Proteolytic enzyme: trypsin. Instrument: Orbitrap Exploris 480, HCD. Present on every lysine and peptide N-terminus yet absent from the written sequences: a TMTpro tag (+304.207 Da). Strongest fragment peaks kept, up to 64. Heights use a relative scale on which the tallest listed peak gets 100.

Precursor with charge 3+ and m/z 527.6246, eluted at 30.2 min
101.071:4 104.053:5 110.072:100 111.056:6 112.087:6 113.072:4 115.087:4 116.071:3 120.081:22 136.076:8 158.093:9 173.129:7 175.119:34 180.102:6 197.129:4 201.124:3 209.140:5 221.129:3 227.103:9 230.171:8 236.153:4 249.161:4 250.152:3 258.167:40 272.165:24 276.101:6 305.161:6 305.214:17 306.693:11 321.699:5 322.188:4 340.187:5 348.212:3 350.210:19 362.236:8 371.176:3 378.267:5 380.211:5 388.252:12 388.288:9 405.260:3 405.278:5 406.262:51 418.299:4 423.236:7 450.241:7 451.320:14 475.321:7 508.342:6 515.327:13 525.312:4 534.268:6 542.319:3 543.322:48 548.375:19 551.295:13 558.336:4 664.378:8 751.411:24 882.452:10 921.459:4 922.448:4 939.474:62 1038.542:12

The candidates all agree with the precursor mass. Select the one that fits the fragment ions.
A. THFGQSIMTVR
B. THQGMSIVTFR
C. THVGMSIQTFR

C, which is THVGMSIQTFR. Series b and y, matched ions: 5 for A, 7 for B and 14 for C.

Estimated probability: 99%
Marked peaks:
175.119 y1
322.188 y2
423.236 y3
551.295 y4
664.378 y5
751.411 y6
882.452 y7
939.474 y8
1038.542 y9
406.262 b1
543.322 b2
272.165 b2++
321.699 b3++
350.210 b4++
158.093 y1-NH3
305.161 y2-NH3
534.268 y4-NH3
921.459 y8-H2O
922.448 y8-NH3
525.312 b2-H2O
450.241 b6-H2O++
378.267 a1
515.327 a2
173.129 internal SI-CO
201.124 internal SI
276.101 internal GMS
101.071 Q immonium
104.053 M immonium
110.072 H immonium
112.087 R-NH3 immonium
120.081 F immonium
305.214 tag ion